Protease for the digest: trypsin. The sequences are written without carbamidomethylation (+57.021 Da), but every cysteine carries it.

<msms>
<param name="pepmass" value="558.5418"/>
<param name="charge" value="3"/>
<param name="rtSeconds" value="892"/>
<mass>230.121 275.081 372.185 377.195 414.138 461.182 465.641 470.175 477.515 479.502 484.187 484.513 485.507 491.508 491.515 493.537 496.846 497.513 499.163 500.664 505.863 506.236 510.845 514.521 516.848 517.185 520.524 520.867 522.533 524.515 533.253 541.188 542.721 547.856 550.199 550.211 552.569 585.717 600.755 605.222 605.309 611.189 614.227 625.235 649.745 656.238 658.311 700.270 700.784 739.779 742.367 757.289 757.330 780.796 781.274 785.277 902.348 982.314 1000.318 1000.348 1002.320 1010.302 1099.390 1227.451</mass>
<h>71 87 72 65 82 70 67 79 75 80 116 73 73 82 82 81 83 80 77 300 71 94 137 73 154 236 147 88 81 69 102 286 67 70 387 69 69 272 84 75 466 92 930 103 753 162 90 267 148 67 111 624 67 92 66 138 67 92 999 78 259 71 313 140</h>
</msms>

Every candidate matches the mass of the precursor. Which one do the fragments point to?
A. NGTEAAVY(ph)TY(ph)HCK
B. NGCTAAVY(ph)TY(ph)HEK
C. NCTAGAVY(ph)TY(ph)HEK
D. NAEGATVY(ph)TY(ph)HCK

Option C. How many b and y ions does each candidate match? 0 for A, 7 for B, 12 for C and 0 for D.

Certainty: firm, 99%
Peak identities:
1000.318 y6
614.227 y9++
649.745 y10++
757.289 y5
550.199 y7++
1099.390 y7
500.664 y6++
541.188 y7-H2O++
585.717 y8++
700.270 y11++
656.238 y4
520.524 y12+++
1227.451 y9
982.314 y6-H2O
611.189 internal-TY(ph)HE
275.081 b2
605.222 y9-H2O++